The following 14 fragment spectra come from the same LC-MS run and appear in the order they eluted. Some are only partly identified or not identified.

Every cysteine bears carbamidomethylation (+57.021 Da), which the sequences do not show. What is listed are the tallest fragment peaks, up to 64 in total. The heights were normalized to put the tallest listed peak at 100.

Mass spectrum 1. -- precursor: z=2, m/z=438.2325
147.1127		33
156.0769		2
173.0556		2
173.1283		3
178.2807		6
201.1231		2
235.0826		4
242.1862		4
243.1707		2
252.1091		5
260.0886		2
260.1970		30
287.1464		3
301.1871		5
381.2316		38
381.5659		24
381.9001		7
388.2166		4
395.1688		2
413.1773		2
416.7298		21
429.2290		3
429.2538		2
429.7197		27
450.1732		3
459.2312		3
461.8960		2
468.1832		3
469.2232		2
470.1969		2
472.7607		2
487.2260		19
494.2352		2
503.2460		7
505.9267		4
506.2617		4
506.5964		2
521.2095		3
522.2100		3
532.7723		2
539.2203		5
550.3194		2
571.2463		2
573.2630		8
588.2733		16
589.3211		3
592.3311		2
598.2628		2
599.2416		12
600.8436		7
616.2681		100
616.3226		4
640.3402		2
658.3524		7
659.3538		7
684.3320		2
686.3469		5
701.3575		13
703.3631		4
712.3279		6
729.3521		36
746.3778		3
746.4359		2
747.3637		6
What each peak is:
m/z 147.1127: y1
m/z 260.1970: y2
m/z 589.3211: y5
m/z 287.1464: b2
m/z 487.2260: b4
m/z 616.2681: b5
m/z 729.3521: b6
m/z 242.1862: y2-H2O
m/z 243.1707: y2-NH3
m/z 470.1969: b4-NH3
m/z 598.2628: b5-H2O
m/z 599.2416: b5-NH3
m/z 712.3279: b6-NH3
m/z 459.2312: a4
m/z 588.2733: a5
m/z 701.3575: a6
m/z 429.2290: precursor-H2O^2+
m/z 429.7197: precursor-NH3^2+
Candidate: [Carbamyl]-SRAEELK
Certainty: fairly confident, 85%
Next best: none close

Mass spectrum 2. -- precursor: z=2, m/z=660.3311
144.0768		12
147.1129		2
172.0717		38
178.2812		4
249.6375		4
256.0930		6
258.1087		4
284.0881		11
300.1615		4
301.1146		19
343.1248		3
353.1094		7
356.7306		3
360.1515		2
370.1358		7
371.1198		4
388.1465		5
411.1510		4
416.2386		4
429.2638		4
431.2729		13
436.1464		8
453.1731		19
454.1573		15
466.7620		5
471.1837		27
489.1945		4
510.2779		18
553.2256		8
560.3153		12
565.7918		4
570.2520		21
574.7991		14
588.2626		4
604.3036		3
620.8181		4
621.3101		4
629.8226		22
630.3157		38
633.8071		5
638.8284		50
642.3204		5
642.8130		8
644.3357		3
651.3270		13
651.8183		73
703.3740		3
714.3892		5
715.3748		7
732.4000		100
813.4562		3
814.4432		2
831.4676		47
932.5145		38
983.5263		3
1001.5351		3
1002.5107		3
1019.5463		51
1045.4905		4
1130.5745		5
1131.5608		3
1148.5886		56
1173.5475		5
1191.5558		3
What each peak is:
m/z 147.1129: y1
m/z 431.2729: y3
m/z 560.3153: y4
m/z 732.4000: y6
m/z 831.4676: y7
m/z 416.2386: y7^2+
m/z 932.5145: y8
m/z 466.7620: y8^2+
m/z 1019.5463: y9
m/z 510.2779: y9^2+
m/z 1148.5886: y10
m/z 574.7991: y10^2+
m/z 172.0717: b1
m/z 301.1146: b2
m/z 388.1465: b3
m/z 489.1945: b4
m/z 588.2626: b5
m/z 1045.4905: b9
m/z 1173.5475: b10
m/z 644.3357: y5-NH3
m/z 714.3892: y6-H2O
m/z 715.3748: y6-NH3
m/z 813.4562: y7-H2O
m/z 814.4432: y7-NH3
m/z 1001.5351: y9-H2O
m/z 1130.5745: y10-H2O
m/z 1131.5608: y10-NH3
m/z 565.7918: y10-H2O^2+
m/z 284.0881: b2-NH3
m/z 370.1358: b3-H2O
m/z 371.1198: b3-NH3
m/z 471.1837: b4-H2O
m/z 570.2520: b5-H2O
m/z 144.0768: a1
m/z 360.1515: a3
m/z 651.3270: precursor-H2O^2+
m/z 651.8183: precursor-NH3^2+
Candidate: [Carbamyl]-QESTVATERQK
Certainty: fairly confident, 90%
Next best: none close

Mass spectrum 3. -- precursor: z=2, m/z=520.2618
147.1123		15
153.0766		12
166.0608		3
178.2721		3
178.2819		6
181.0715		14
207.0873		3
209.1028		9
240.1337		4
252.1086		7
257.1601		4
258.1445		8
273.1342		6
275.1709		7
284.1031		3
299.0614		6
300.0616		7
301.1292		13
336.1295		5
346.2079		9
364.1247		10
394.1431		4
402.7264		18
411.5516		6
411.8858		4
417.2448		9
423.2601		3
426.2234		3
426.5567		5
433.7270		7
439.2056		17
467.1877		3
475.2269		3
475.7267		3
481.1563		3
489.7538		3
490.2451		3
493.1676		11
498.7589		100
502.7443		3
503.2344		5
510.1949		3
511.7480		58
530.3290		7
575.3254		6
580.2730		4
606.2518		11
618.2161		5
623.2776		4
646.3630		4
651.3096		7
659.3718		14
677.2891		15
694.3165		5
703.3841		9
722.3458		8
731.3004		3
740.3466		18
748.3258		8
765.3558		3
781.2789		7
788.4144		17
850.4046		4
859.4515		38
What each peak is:
m/z 147.1123: y1
m/z 275.1709: y2
m/z 346.2079: y3
m/z 417.2448: y4
m/z 530.3290: y5
m/z 659.3718: y6
m/z 788.4144: y7
m/z 859.4515: y8
m/z 181.0715: b1
m/z 252.1086: b2
m/z 510.1949: b4
m/z 623.2776: b5
m/z 694.3165: b6
m/z 765.3558: b7
m/z 257.1601: y2-H2O
m/z 258.1445: y2-NH3
m/z 153.0766: a1
m/z 511.7480: precursor-NH3^2+
Candidate: [Carbamyl]-HAEELAAQK
Certainty: fairly confident, 90%
Next best: none close

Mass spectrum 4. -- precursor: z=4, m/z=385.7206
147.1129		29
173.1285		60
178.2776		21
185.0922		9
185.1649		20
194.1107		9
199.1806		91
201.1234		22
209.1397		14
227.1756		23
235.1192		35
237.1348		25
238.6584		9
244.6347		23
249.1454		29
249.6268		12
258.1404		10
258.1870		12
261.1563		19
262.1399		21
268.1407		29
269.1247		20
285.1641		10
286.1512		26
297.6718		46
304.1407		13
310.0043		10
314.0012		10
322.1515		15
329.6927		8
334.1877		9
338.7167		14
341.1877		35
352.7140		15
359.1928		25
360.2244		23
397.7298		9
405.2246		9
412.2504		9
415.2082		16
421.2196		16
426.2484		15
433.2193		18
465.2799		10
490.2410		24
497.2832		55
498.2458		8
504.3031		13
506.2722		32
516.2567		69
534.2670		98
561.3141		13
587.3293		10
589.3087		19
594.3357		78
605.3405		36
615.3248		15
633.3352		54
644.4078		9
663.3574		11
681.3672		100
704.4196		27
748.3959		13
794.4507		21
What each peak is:
m/z 147.1129: y1
m/z 262.1399: y2
m/z 359.1928: y3
m/z 201.1234: b2
m/z 704.4196: b6
m/z 352.7140: b6^2+
m/z 426.2484: b7^2+
m/z 173.1285: a2
Candidate: SLLRPHFLNTPDK picked at isotope +2
Certainty: tentative, 50%
Next best: none close

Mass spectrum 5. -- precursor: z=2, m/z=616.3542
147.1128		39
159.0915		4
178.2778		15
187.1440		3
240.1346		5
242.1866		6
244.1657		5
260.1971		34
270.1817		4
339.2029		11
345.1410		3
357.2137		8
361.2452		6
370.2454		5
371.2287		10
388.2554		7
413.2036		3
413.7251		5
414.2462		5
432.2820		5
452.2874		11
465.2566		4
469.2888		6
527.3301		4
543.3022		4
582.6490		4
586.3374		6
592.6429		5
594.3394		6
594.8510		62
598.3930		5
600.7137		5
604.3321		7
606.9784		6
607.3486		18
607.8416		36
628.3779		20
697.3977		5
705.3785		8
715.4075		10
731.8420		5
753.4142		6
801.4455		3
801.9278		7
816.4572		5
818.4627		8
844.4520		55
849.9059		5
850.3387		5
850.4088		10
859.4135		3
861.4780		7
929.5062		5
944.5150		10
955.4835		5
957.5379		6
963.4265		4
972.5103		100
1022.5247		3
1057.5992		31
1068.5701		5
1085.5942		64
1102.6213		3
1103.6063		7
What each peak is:
m/z 147.1128: y1
m/z 260.1971: y2
m/z 388.2554: y3
m/z 604.3321: y5
m/z 705.3785: y6
m/z 818.4627: y7
m/z 414.2462: b3
m/z 527.3301: b4
m/z 628.3779: b5
m/z 715.4075: b6
m/z 844.4520: b7
m/z 972.5103: b8
m/z 1085.5942: b9
m/z 543.3022: b9^2+
m/z 242.1866: y2-H2O
m/z 370.2454: y3-H2O
m/z 371.2287: y3-NH3
m/z 957.5379: y8-NH3
m/z 240.1346: b2-H2O
m/z 697.3977: b6-H2O
m/z 413.7251: b7-H2O^2+
m/z 955.4835: b8-NH3
m/z 1068.5701: b9-NH3
m/z 816.4572: a7
m/z 944.5150: a8
m/z 1057.5992: a9
m/z 607.3486: precursor-H2O^2+
m/z 607.8416: precursor-NH3^2+
m/z 345.1410: SEQ internal
Candidate: [Carbamyl]-TLRLTSEQLK
Certainty: fairly confident, 90%
Next best: none close

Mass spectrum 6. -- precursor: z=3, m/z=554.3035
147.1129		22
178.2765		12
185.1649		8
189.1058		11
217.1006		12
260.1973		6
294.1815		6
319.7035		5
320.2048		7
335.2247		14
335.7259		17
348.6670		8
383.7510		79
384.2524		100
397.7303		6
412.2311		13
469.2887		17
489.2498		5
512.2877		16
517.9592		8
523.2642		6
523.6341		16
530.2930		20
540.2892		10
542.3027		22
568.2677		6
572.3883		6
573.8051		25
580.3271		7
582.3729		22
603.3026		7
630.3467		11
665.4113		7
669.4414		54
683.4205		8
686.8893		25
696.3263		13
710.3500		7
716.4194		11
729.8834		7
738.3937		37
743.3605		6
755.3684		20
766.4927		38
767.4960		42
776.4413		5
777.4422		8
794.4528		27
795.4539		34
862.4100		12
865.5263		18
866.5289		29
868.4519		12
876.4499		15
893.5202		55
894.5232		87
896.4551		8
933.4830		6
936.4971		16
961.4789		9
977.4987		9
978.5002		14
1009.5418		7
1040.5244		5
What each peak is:
m/z 147.1129: y1
m/z 260.1973: y2
m/z 716.4194: y6
m/z 876.4499: y7
m/z 977.4987: y8
m/z 489.2498: y8^2+
m/z 469.2887: b4
m/z 582.3729: b5
m/z 683.4205: b6
m/z 665.4113: b6-H2O
m/z 978.5002: y8 isotope
Candidate: LRQALTTCDDILIK picked at isotope +1
Certainty: leaning, 80%
Next best: none close

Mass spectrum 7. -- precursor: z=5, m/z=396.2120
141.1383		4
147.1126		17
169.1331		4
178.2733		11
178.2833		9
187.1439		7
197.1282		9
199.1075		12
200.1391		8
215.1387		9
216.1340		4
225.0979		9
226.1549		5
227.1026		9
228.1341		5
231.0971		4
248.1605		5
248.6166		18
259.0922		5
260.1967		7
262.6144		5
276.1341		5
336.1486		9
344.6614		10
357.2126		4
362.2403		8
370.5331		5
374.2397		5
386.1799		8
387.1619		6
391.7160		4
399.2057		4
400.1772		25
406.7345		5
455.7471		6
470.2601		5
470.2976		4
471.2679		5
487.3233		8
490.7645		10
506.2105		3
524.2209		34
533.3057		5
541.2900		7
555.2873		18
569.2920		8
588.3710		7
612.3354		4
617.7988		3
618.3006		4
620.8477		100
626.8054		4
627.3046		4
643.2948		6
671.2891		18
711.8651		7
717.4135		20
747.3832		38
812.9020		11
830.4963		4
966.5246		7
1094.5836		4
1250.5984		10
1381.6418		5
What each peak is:
m/z 147.1126: y1
m/z 260.1967: y2
m/z 374.2397: y3
m/z 487.3233: y4
m/z 588.3710: y5
m/z 406.7345: y7^2+
m/z 533.3057: y10^2+
m/z 387.1619: b3
m/z 524.2209: b4
m/z 262.6144: b4^2+
m/z 671.2891: b5
m/z 336.1486: b5^2+
m/z 400.1772: b6^2+
m/z 626.8054: b11^2+
m/z 357.2126: y3-NH3
m/z 470.2976: y4-NH3
m/z 506.2105: b4-H2O
m/z 617.7988: b11-H2O^2+
m/z 643.2948: a5
m/z 618.3006: b11-H2O^2+ isotope
m/z 627.3046: b11^2+ isotope
Candidate: DRDHFQLGT[Dehydrated]LSHTLNIK
Certainty: leaning, 75%
Next best: DRDHFQLGTLS[Dehydrated]HTLNIK (doubtful, 10%)
Positional isomers that this scan does not fully resolve.

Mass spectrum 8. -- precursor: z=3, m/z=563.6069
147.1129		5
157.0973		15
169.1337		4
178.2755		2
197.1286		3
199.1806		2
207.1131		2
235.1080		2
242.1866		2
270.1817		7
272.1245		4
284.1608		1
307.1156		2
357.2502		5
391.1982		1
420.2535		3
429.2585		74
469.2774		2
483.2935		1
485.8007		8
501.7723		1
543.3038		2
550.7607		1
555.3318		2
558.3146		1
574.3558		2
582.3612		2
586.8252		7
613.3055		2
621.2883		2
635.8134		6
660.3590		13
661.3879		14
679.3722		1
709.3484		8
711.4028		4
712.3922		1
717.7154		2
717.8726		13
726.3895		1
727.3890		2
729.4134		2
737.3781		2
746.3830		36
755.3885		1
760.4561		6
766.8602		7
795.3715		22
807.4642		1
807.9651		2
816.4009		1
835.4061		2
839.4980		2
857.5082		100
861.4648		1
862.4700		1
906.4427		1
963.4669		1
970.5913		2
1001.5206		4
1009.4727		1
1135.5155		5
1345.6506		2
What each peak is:
m/z 147.1129: y1
m/z 357.2502: y3
m/z 550.7607: y9^2+
m/z 635.8134: y11^2+
m/z 709.3484: y12^2+
m/z 766.8602: y13^2+
m/z 795.3715: y14^2+
m/z 157.0973: b2
m/z 272.1245: b3
m/z 242.1866: y2-H2O
m/z 483.2935: y5-H3PO4
m/z 501.7723: y9-H3PO4^2+
m/z 558.3146: y10-H3PO4^2+
m/z 586.8252: y11-H3PO4^2+
m/z 660.3590: y12-H3PO4^2+
m/z 717.8726: y13-H3PO4^2+
m/z 746.3830: y14-H3PO4^2+
Candidate: VGDFGLAREYGS[Phospho]PLK
Certainty: fairly confident, 95%
Next best: none close

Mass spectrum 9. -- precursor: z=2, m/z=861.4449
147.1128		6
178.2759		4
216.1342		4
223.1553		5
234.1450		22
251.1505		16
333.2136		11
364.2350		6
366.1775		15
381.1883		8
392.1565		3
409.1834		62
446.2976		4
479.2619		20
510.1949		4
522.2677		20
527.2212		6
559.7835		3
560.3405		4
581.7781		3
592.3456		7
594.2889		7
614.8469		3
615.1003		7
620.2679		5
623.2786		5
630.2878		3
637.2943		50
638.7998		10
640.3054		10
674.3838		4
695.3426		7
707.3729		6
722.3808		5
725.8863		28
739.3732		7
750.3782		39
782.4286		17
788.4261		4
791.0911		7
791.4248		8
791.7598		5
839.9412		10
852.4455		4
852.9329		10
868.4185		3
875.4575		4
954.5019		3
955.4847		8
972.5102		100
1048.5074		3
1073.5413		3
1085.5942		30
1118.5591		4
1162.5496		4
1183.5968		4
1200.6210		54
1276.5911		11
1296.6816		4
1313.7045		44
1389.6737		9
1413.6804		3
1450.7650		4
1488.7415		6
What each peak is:
m/z 147.1128: y1
m/z 234.1450: y2
m/z 333.2136: y3
m/z 446.2976: y4
m/z 560.3405: y5
m/z 674.3838: y6
m/z 788.4261: y7
m/z 875.4575: y8
m/z 972.5102: y9
m/z 1085.5942: y10
m/z 1200.6210: y11
m/z 1313.7045: y12
m/z 1450.7650: y13
m/z 725.8863: y13^2+
m/z 782.4286: y14^2+
m/z 409.1834: b3
m/z 522.2677: b4
m/z 637.2943: b5
m/z 750.3782: b6
m/z 1048.5074: b9
m/z 1162.5496: b10
m/z 581.7781: b10^2+
m/z 1276.5911: b11
m/z 638.7998: b11^2+
m/z 1389.6737: b12
m/z 695.3426: b12^2+
m/z 1488.7415: b13
m/z 216.1342: y2-H2O
m/z 954.5019: y9-H2O
m/z 955.4847: y9-NH3
m/z 1183.5968: y11-NH3
m/z 1296.6816: y12-NH3
m/z 630.2878: b11-NH3^2+
m/z 381.1883: a3
m/z 722.3808: a6
m/z 852.4455: precursor-H2O^2+
m/z 852.9329: precursor-NH3^2+
m/z 223.1553: IH-CO internal
m/z 251.1505: IH internal
m/z 364.2350: IHL internal
m/z 366.1775: HLD internal
m/z 479.2619: IHLD internal
m/z 527.2212: PSNNN internal
m/z 640.3054: PSNNNL internal
Candidate: [Carbamyl]-DIHLDLPSNNNLVSK
Certainty: fairly confident, 85%
Next best: none close

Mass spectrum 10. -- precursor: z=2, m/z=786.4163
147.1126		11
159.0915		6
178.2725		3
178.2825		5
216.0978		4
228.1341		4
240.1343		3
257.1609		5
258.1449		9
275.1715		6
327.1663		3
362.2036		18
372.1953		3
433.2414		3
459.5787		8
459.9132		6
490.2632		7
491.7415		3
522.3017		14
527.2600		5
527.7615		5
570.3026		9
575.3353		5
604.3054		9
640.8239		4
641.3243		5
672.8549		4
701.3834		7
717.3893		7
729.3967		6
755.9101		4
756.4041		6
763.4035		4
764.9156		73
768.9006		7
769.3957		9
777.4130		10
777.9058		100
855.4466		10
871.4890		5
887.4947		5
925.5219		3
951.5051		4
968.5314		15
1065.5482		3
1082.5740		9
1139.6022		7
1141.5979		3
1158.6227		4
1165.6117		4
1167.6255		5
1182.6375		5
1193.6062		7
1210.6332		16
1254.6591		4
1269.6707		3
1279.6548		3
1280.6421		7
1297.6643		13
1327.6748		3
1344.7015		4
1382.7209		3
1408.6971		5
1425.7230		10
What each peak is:
m/z 147.1126: y1
m/z 275.1715: y2
m/z 362.2036: y3
m/z 433.2414: y4
m/z 490.2632: y5
m/z 604.3054: y6
m/z 717.3893: y7
m/z 887.4947: y9
m/z 522.3017: y10^2+
m/z 1158.6227: y11
m/z 1344.7015: y12
m/z 672.8549: y12^2+
m/z 729.3967: y13^2+
m/z 228.1341: b2
m/z 855.4466: b7
m/z 968.5314: b8
m/z 1082.5740: b9
m/z 1139.6022: b10
m/z 570.3026: b10^2+
m/z 1210.6332: b11
m/z 1297.6643: b12
m/z 1425.7230: b13
m/z 257.1609: y2-H2O
m/z 258.1449: y2-NH3
m/z 1141.5979: y11-NH3
m/z 1327.6748: y12-NH3
m/z 951.5051: b8-NH3
m/z 1065.5482: b9-NH3
m/z 1193.6062: b11-NH3
m/z 1279.6548: b12-H2O
m/z 1280.6421: b12-NH3
m/z 640.8239: b12-NH3^2+
m/z 1408.6971: b13-NH3
m/z 1182.6375: a11
m/z 1269.6707: a12
m/z 777.4130: precursor-H2O^2+
m/z 777.9058: precursor-NH3^2+
m/z 216.0978: SQ internal
m/z 159.0915: W immonium
m/z 641.3243: b12-NH3^2+ isotope
Candidate: [Carbamyl]-ALWDRGLLNGASQK
Certainty: fairly confident, 85%
Next best: none close

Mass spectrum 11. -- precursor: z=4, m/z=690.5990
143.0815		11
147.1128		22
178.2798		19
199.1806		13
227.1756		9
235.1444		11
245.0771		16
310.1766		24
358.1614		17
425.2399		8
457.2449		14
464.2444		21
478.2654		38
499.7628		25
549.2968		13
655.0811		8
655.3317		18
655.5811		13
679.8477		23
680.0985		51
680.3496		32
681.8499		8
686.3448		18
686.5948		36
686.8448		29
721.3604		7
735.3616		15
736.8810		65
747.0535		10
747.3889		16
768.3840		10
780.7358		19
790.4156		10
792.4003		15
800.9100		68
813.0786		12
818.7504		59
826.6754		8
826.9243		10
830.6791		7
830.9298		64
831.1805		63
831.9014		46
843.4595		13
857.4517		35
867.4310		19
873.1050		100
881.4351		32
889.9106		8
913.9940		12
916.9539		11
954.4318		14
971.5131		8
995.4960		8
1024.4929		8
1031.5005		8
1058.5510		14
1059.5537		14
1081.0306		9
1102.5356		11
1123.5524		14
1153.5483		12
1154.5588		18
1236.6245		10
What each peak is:
m/z 147.1128: y1
m/z 310.1766: y2
m/z 457.2449: y3
m/z 831.9014: y14^2+
m/z 881.4351: y15^2+
m/z 916.9539: y16^2+
m/z 747.0535: y19^3+
m/z 780.7358: y20^3+
m/z 818.7504: y21^3+
m/z 873.1050: y22^3+
m/z 655.0811: y22^4+
m/z 143.0815: b1
m/z 790.4156: b6
m/z 464.2444: b7^2+
m/z 499.7628: b8^2+
m/z 549.2968: b9^2+
m/z 1102.5356: b19^2+
m/z 735.3616: b19^3+
m/z 768.3840: b20^3+
m/z 686.3448: precursor-NH3^4+
m/z 655.3317: y22^4+ isotope
m/z 655.5811: y22^4+ 2nd isotope
m/z 686.5948: precursor-NH3^4+ isotope
m/z 686.8448: precursor-NH3^4+ 2nd isotope
m/z 747.3889: y19^3+ isotope
Candidate: [Carbamyl]-VYNTLRHAVGTMYRSEGPQVFYK
Certainty: leaning, 80%
Next best: none close

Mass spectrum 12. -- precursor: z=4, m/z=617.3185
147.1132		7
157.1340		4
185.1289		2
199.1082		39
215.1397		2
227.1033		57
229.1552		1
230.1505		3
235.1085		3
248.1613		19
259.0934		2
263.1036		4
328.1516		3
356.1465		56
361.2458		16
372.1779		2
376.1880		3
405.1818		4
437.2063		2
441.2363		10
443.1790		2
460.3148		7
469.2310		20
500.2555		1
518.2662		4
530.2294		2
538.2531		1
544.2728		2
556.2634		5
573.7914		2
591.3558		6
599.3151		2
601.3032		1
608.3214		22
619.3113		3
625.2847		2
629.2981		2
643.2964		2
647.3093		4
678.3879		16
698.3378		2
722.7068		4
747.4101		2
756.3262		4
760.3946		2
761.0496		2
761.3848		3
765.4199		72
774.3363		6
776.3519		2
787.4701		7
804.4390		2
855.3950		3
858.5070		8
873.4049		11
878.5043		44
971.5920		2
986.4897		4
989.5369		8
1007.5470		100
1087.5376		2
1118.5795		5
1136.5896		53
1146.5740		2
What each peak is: no ion series assigned
Candidate: no peptide assigned

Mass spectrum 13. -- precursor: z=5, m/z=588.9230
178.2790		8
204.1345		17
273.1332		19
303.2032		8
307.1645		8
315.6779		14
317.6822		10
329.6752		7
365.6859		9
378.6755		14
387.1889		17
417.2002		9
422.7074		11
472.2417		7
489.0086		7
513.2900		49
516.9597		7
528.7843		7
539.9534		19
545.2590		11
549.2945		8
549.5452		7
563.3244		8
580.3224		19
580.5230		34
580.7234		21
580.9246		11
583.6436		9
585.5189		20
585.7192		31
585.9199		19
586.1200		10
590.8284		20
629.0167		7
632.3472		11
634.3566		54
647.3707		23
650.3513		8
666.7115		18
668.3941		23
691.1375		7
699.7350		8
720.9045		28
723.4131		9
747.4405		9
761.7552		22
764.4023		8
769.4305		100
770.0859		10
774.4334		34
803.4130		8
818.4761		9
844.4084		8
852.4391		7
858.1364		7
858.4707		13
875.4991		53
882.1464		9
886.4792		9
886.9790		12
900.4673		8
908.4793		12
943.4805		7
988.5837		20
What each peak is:
m/z 204.1345: y2
m/z 303.2032: y3
m/z 634.3566: y6
m/z 317.6822: y6^2+
m/z 747.4405: y7
m/z 818.4761: y8
m/z 875.4991: y9
m/z 988.5837: y10
m/z 563.3244: y11^2+
m/z 668.3941: y13^2+
m/z 774.4334: y15^2+
m/z 886.4792: y17^2+
m/z 629.0167: y18^3+
m/z 666.7115: y19^3+
m/z 699.7350: y20^3+
m/z 723.4131: y21^3+
m/z 761.7552: y22^3+
m/z 417.2002: b3
m/z 545.2590: b4
m/z 273.1332: b4^2+
m/z 329.6752: b5^2+
m/z 387.1889: b6^2+
m/z 844.4084: b7
m/z 422.7074: b7^2+
m/z 943.4805: b8
m/z 472.2417: b8^2+
m/z 528.7843: b9^2+
m/z 803.4130: b14^2+
m/z 908.4793: b16^2+
m/z 858.4707: y9-NH3
m/z 378.6755: b6-NH3^2+
m/z 585.5189: precursor-NH3^5+
m/z 585.7192: precursor-NH3^5+ isotope
m/z 585.9199: precursor-NH3^5+ 2nd isotope
m/z 586.1200: precursor-NH3^5+ 3rd isotope
m/z 886.9790: y17^2+ isotope
Candidate: [Carbamyl]-HVHQIDAVLLSHPDPLHLGALPYAVGK
Certainty: leaning, 70%
Next best: none close

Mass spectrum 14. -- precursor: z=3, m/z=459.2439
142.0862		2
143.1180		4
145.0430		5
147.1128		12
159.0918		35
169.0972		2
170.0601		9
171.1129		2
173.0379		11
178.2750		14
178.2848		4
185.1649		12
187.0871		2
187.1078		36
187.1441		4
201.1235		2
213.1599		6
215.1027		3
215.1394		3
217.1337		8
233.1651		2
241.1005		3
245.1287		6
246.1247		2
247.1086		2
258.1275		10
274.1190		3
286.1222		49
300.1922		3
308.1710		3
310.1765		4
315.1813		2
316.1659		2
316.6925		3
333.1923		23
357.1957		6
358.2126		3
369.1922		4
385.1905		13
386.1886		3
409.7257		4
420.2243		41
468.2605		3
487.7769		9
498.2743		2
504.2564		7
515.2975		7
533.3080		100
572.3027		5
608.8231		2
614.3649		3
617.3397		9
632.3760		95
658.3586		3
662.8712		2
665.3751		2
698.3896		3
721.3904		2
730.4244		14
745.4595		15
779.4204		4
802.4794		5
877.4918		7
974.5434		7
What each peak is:
m/z 147.1128: y1
m/z 310.1765: y2
m/z 504.2564: y4
m/z 617.3397: y5
m/z 730.4244: y6
m/z 877.4918: y7
m/z 974.5434: y8
m/z 487.7769: y8^2+
m/z 215.1027: b2
m/z 572.3027: y9-NH3^2+
m/z 187.1078: a2
m/z 308.1710: LGH internal
m/z 358.2126: PFL internal
m/z 665.3751: PFLLGH internal
m/z 159.0918: W immonium
Candidate: DVWPFLLGHYK picked at isotope +1
Certainty: fairly confident, 90%
Next best: none close

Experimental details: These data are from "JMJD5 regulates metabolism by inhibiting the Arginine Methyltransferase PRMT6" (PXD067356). Species in the dataset: Homo sapiens and Mus musculus. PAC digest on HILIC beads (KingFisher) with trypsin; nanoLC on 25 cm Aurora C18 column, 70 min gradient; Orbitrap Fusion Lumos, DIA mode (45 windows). Sample conditions: genotype: JMJD5 catalytically dead mutant. The proteins had been digested by trypsin. Recorded with HCD fragmentation (instrument: Orbitrap Fusion Lumos).